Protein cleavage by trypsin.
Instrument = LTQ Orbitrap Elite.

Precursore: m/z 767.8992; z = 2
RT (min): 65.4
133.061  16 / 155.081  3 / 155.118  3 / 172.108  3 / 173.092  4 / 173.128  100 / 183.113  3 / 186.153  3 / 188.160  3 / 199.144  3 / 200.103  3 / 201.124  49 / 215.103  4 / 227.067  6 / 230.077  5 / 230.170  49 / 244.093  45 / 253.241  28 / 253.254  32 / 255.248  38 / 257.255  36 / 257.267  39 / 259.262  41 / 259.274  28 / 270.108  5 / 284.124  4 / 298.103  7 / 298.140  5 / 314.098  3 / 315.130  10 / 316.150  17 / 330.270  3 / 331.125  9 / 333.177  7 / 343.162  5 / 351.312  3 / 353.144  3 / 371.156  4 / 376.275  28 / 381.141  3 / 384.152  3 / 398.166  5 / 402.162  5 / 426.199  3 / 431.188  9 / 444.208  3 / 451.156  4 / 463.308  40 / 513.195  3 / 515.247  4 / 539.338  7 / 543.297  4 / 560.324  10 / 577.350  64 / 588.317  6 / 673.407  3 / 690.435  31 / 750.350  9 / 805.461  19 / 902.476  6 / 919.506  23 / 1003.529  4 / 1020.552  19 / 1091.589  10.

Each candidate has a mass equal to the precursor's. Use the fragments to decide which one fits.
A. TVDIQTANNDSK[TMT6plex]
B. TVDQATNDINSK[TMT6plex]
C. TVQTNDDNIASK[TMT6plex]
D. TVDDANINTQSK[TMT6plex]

Which one? B, TVDQATNDINSK[TMT6plex].

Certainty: near certain, 99%
Peak labels: y1 (376.275), y2 (463.308), y3 (577.350), y4 (690.435), y5 (805.461), y6 (919.506), y7 (1020.552), y8 (1091.589), b2 (201.124), b3 (316.150), b4 (444.208), b5 (515.247), y3-17 (560.324), y4-17 (673.407), y6-17 (902.476), y7-17 (1003.529), b2-18 (183.113), b3-18 (298.140), b4-18 (426.199), a2 (173.128), internal AT-18 (155.081), internal QA-28 (172.108), internal AT (173.092), internal QA (200.103), internal VD (215.103), internal ND (230.077), internal DQ (244.093), internal DQA (315.130), internal TND (331.125), internal VDQ (343.162), internal ATND (402.162), intact tag (230.170)